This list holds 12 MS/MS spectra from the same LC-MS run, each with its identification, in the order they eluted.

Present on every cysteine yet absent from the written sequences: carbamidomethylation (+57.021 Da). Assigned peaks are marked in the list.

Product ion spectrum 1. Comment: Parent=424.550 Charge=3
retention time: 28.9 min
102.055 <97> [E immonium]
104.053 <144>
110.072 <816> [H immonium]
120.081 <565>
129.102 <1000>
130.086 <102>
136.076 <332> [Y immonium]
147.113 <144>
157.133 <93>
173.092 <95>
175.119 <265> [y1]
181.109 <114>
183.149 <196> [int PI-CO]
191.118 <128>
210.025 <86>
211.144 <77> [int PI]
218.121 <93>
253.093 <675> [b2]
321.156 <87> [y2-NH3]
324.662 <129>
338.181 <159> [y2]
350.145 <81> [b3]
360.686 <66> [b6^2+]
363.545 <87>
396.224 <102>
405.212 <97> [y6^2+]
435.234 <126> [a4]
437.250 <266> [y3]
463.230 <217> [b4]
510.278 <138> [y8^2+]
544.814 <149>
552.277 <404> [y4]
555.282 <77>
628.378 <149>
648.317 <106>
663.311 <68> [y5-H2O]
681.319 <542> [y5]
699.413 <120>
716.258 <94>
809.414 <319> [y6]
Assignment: HDPIKEDVYR
Probability: 99%
Next best: nothing close
Formula: C56H86N16O18 | Share of listed intensity explained: 58% | Precursor neutral mass: 1270.628 Da

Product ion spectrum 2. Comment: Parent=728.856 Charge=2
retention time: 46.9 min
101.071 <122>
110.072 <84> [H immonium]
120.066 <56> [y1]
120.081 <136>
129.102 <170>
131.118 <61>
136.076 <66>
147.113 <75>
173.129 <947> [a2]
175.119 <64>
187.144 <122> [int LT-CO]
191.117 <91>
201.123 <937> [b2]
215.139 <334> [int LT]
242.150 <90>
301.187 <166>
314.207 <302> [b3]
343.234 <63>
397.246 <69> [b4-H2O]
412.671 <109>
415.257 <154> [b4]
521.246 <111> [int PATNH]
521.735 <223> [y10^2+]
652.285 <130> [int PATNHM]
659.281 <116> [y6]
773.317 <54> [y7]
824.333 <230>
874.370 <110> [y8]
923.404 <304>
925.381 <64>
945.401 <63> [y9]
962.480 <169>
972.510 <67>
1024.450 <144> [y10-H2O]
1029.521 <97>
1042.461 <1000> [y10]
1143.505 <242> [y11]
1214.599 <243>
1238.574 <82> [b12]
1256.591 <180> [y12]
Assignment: TVLTPATNHMGN[+0.9840]VT
Probability: 90%
Next best: TVLTPATN[+0.9840]HMGNVT (confidence 10%)
Positional isomers that this scan does not fully resolve.
Formula: C61H101N17O22S | Share of listed intensity explained: 70% | Precursor neutral mass: 1455.697 Da

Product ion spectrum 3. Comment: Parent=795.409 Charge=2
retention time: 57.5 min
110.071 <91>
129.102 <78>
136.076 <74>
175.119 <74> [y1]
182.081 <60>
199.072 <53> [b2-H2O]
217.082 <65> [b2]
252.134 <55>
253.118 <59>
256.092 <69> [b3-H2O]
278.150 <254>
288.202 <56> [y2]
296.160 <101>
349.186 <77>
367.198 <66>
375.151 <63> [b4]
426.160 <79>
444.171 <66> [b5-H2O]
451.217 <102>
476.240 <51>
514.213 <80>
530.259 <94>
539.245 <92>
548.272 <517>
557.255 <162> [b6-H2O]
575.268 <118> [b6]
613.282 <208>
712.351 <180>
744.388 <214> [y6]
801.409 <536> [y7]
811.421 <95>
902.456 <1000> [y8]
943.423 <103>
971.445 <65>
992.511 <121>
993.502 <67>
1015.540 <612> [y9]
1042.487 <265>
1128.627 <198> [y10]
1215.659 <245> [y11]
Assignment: DTGTSLITGPTEEIR
Probability: 90%
Next best: nothing close
Formula: C66H112N18O27 | Share of listed intensity explained: 54% | Precursor neutral mass: 1588.803 Da

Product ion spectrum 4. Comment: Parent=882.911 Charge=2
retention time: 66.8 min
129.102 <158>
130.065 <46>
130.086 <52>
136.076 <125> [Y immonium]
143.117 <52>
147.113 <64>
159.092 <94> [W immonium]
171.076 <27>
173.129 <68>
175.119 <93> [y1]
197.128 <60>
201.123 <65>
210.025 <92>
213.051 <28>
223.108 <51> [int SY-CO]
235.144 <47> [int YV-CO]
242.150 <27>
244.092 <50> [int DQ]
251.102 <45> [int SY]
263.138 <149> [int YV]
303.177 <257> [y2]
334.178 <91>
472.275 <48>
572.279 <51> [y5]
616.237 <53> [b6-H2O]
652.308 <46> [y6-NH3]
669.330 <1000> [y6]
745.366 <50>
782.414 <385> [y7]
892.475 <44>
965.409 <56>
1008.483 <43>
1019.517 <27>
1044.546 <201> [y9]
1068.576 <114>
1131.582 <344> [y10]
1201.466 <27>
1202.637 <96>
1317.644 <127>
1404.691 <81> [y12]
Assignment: DSGTSWSYVLPGPDQR
Probability: 99%
Next best: nothing close
Formula: C77H113N21O27 | Share of listed intensity explained: 68% | Precursor neutral mass: 1763.807 Da

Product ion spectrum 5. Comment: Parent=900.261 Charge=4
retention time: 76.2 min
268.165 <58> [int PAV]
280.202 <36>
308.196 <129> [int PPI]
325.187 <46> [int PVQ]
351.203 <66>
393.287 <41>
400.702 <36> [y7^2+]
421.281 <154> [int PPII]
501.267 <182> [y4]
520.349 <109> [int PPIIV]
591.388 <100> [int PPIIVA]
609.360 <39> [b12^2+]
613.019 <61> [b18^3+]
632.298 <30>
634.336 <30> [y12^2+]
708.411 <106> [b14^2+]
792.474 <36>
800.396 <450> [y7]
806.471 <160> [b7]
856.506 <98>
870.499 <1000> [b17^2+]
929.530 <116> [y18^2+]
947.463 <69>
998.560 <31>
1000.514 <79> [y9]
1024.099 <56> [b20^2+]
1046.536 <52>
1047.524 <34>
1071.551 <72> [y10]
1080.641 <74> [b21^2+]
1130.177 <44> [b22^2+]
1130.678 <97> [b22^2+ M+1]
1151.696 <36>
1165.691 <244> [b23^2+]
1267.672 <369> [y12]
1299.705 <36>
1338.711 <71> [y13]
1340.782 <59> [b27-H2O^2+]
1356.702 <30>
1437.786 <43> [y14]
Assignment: REPVRAPAVAVAPTPVQPPIIVAPVATVPAMPQEK picked at isotope +1
Probability: 90%
Next best: nothing close
Formula: C164H274N44O44S | Share of listed intensity explained: 87% | Precursor neutral mass: 3597.015 Da (M+1 peak)

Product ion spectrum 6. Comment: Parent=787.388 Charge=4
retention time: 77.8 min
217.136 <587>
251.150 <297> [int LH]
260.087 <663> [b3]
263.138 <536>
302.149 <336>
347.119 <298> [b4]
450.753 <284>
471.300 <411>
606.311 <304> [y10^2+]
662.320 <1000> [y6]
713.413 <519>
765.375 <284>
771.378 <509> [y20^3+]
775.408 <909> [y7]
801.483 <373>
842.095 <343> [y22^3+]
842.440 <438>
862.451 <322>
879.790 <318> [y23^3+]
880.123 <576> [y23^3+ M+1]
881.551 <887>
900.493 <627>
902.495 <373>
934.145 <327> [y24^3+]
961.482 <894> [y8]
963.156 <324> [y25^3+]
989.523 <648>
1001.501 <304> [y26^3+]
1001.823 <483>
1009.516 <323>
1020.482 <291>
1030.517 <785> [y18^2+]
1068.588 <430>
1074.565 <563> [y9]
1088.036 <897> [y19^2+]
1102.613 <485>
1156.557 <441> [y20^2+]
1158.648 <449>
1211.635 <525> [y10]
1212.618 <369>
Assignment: SGDSYLVLHN[+0.9840]GPEEVSHLHLWIGQQSSR
Probability: 90%
Next best: nothing close
Formula: C138H208N40O45 | Share of listed intensity explained: 52% | Precursor neutral mass: 3145.523 Da

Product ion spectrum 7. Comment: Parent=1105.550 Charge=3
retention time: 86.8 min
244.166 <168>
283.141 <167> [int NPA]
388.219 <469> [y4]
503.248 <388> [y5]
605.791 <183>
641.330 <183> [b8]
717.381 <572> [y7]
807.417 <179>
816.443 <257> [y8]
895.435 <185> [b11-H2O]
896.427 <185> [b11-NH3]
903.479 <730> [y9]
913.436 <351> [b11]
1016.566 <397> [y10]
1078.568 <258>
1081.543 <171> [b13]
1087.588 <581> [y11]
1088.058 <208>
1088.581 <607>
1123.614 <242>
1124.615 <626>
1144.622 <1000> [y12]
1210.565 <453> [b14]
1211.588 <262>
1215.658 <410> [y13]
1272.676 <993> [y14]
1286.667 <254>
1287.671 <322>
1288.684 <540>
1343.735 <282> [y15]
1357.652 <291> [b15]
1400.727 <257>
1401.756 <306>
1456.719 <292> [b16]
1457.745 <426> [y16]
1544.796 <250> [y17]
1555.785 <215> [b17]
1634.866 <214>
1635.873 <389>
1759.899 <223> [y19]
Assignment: GAGLEGGVTGNPAEFVVNTSNAGAGALSVTIDGPSK
Probability: 98%
Next best: nothing close
Formula: C141H228N40O52 | Share of listed intensity explained: 65% | Precursor neutral mass: 3313.628 Da

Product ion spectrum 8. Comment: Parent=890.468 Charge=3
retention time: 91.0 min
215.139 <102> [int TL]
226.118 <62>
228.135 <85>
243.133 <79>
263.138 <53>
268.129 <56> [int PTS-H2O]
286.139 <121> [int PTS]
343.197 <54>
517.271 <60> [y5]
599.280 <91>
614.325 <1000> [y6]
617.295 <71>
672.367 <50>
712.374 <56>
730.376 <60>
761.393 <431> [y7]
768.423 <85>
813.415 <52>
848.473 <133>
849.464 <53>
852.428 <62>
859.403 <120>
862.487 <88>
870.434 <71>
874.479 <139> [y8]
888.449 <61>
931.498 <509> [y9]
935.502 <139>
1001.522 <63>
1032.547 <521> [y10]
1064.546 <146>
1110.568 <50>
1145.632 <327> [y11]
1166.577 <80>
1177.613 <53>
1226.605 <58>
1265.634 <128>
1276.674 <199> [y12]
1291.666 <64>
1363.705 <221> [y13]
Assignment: [+42.0106]-LLGHNGAGKTTTLSMLTGLFPPTSGR
Probability: 90%
Next best: nothing close
Formula: C117H193N33O36S | Share of listed intensity explained: 63% | Precursor neutral mass: 2668.382 Da

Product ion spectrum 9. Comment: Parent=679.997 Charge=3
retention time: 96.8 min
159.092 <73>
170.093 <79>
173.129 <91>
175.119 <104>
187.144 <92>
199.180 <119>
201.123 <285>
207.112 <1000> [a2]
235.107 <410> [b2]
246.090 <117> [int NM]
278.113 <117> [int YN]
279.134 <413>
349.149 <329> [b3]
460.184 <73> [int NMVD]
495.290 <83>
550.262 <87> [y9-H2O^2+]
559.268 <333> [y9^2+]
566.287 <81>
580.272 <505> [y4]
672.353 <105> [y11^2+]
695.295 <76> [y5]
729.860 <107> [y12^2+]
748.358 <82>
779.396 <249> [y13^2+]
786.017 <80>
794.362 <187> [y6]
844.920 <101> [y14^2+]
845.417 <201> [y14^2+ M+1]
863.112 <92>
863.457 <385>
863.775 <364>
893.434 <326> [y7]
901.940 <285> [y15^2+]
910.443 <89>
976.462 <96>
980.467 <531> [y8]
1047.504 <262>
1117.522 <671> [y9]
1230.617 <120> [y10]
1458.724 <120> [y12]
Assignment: AYNMVDIIHSVVDEREF picked at isotope +1
Probability: 90%
Next best: nothing close
Formula: C90H137N23O29S | Share of listed intensity explained: 68% | Precursor neutral mass: 2036.969 Da (M+1 peak)

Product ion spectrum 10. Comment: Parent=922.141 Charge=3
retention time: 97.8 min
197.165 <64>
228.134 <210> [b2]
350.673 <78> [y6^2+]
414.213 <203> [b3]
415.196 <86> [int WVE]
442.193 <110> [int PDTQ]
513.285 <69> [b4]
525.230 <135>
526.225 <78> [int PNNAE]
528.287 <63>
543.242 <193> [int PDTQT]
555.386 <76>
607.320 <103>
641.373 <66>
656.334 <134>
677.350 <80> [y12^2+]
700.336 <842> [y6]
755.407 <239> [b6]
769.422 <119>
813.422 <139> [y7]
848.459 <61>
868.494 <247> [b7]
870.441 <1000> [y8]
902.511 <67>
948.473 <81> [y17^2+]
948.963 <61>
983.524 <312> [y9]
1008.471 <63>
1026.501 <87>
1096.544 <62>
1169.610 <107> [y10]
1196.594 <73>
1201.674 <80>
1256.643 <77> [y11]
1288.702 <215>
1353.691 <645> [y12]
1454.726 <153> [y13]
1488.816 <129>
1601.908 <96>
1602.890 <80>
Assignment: VQWVELLPDTQTPSWLGLPNNAER picked at isotope +1
Probability: 90%
Next best: nothing close
Formula: C125H191N33O38 | Share of listed intensity explained: 73% | Precursor neutral mass: 2763.401 Da (M+1 peak)

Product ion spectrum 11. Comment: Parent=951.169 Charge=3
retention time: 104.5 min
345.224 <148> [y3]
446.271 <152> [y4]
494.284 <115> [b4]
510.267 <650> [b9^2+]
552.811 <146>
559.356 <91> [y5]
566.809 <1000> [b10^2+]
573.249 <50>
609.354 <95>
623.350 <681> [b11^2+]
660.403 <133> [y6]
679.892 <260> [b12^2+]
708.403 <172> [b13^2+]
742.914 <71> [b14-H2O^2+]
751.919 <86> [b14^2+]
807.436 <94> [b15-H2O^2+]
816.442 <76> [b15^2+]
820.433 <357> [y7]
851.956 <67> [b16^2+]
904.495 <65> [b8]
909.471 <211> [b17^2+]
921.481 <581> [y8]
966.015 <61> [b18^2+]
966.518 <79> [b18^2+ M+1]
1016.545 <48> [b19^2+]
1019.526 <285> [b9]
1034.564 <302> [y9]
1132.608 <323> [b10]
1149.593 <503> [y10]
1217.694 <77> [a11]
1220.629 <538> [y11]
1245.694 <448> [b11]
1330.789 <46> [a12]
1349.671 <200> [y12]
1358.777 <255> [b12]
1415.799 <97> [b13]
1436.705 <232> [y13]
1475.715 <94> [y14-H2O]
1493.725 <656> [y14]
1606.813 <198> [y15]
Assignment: SLHRPALEDLLLGSEAN[+0.9840]LTCTLTGLR
Probability: 99%
Next best: nothing close
Formula: C122H207N35O41S | Share of listed intensity explained: 97% | Precursor neutral mass: 2850.485 Da

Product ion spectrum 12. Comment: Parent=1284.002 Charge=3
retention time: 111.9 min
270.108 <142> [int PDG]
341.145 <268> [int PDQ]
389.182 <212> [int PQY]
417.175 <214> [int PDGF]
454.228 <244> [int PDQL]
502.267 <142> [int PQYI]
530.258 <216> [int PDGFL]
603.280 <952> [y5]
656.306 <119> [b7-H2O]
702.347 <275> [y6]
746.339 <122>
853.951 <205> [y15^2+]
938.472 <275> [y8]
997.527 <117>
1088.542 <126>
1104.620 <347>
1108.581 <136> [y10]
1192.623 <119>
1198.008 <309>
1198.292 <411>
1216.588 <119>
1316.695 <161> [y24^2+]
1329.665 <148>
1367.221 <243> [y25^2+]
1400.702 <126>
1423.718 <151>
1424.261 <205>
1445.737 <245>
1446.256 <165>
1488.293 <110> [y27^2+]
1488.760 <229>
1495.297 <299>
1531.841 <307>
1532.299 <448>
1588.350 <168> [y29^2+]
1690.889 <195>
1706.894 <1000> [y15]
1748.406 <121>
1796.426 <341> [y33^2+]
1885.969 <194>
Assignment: ASVPDGFLSELTQQLAQATGKPPQYIAVHVVPDQLM picked at isotope +1
Probability: 90%
Next best: nothing close
Formula: C173H274N44O53S | Share of listed intensity explained: 55% | Precursor neutral mass: 3848.984 Da (M+1 peak)

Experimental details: Biological source: Homo sapiens. Sample details: material: lung tissue; clinical group: lung adenocarcinoma tumor; method: nanoLC-MS/MS, Q Exactive Plus, data-dependent, label-free. Precursor fragmentation: HCD.